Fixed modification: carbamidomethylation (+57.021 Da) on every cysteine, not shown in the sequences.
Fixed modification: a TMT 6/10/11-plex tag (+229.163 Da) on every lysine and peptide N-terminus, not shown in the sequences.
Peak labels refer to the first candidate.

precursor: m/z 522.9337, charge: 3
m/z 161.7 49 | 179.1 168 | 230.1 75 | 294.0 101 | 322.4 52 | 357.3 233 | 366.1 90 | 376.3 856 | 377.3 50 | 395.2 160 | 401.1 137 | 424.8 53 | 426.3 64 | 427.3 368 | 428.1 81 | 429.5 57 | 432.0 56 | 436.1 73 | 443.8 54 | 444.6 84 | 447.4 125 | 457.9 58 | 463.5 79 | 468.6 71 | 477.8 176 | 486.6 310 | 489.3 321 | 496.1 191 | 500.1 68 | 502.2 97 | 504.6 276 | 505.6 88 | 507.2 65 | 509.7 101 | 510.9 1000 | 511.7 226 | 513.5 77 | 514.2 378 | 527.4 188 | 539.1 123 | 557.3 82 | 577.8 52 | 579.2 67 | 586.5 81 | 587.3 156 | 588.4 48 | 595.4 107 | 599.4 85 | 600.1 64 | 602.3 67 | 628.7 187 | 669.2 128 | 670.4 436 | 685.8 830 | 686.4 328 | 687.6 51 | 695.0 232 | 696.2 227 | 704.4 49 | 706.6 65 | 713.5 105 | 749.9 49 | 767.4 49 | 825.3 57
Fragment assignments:
179.1  y1
294.0  y2
395.2  y3
427.3  b6-H2O++
477.8  b7-H2O++
486.6  b7++
496.1  y4
527.4  b8-H2O++
587.3  b9++
595.4  y5
695.0  b11++
713.5  b4
767.4  y7
Suggested sequence: IQELSATVTTDC [fairly confident]
Modified residues: only the fixed ones
Molecular formula: C62[13C]4H112N15[15N]O25S
Error: -1.1 ppm
Intensity explained: 22%
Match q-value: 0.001
Source protein: Thyroid receptor-interacting protein 6 (TRIP6, Q15654)
Residues: 465-476
Organism: Homo sapiens

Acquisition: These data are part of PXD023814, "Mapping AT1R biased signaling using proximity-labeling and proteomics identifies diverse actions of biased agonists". The biological material was derived from Homo sapiens. The study maps proteins near the angiotensin II type 1 receptor (AT1R) after stimulation with six ligands of different bias (full agonist, partial agonist, G protein-biased and beta-arrestin-biased agonists) at 90 s, 10 min and 60 min, using APEX peroxidase proximity labeling in receptor-overexpressing cells. Biotinylated proteins were enriched and quantified by multiplexed TMT proteomics, with four independent experiments per time point. Recorded for this sample: material: cells (streptavidin-enriched proximity-labeled proteins); genotype: doxycycline-inducible AT1R-APEX overexpression; extract: biotin-streptavidin enrichment; method: TMT multiplexed labeling, Orbitrap. The proteins underwent trypsin digestion. How were the ions fragmented? By CID. Fragment m/z values are accurate only to about 0.5.